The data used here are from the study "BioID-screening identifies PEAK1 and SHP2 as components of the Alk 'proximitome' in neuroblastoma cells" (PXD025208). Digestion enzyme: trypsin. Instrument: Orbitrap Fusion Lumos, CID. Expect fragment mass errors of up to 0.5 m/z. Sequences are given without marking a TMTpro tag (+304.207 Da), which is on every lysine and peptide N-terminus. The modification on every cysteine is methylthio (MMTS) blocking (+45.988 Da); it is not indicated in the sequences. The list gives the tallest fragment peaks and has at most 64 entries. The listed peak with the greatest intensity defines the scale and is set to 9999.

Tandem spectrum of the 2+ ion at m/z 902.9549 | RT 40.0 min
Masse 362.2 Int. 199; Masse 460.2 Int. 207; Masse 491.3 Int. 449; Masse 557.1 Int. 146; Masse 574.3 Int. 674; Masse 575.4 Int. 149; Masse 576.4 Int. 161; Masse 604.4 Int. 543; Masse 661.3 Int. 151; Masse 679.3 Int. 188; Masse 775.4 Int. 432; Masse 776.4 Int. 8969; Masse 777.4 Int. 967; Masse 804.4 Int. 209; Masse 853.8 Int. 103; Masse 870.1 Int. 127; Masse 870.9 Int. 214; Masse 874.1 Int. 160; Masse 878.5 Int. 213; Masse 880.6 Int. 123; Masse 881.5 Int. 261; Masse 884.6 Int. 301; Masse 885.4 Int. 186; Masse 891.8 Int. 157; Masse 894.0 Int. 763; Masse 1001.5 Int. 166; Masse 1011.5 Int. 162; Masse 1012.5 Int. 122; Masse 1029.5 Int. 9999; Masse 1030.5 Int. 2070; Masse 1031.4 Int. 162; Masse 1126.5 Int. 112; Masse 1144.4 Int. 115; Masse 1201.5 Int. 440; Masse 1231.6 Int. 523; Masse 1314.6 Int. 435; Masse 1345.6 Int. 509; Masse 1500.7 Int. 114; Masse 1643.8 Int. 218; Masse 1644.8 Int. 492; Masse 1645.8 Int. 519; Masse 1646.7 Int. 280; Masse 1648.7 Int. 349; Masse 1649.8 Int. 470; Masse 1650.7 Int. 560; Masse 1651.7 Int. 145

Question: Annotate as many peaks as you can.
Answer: 362.2 = b1+ | 460.2 = y4+ | 491.3 = b2+ | 574.3 = y5+ | 575.4 = y5+ M+1 | 604.4 = b3+ | 661.3 = b4+ | 776.4 = b5+ | 777.4 = b5+ M+1 | 804.4 = y7+ | 894.0 = precursor-H2O++ | 1001.5 = b7+ | 1011.5 = y9-H2O+ | 1029.5 = y9+ | 1030.5 = y9+ M+1 | 1126.5 = y10-H2O+ | 1201.5 = y11+ | 1231.6 = b9+ | 1314.6 = y12+ | 1345.6 = b10+

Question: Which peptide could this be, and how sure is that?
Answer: GEIGDPQTENPSTR
Est. probability: 0.99
Lower-ranked matches: nothing close

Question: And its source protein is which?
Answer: Rho GTPase-activating protein 21 (ARHGAP21, Q5T5U3), residues 1868 to 1881.

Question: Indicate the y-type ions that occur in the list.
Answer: y4, y5, y7, y9, y11 and y12.

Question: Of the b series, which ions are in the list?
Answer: b1, b2, b3, b4, b5, b7, b9 and b10.